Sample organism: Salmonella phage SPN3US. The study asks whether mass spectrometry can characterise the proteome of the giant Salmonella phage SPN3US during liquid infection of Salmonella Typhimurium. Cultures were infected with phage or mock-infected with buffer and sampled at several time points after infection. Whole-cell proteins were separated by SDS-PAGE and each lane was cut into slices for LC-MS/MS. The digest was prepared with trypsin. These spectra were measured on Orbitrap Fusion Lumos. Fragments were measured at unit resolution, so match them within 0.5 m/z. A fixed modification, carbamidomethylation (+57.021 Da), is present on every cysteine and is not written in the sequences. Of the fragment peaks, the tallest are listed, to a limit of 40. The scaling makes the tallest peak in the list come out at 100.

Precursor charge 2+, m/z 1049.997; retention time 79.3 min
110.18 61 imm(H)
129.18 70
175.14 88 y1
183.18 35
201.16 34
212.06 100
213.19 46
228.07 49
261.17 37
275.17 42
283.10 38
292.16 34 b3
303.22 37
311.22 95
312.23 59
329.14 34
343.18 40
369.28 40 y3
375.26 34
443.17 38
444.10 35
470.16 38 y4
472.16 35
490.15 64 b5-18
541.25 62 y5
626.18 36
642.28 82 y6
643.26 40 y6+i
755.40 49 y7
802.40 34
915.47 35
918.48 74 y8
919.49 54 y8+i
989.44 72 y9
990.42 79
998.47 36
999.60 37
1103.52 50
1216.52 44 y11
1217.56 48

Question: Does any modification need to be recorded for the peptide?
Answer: The answer is yes: oxidation on M3.

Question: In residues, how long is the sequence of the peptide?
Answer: Peptide length = 19 residues.

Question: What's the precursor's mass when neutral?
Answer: 2097.979 Da, found by subtracting 1.00728 from the m/z and multiplying the difference by 2.

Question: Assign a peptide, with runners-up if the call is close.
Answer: {"SGM[+15.9949]SEFDINLAYLTATGHR": 0.99}

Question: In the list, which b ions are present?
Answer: b3.

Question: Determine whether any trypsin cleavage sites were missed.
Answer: Count: 0.

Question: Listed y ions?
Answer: y1, y3, y4, y5, y6, y7, y8, y9 and y11.

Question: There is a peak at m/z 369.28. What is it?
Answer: At m/z 369.28 the ion is y3, which denotes the last 3 residues (GHR), charge 1+.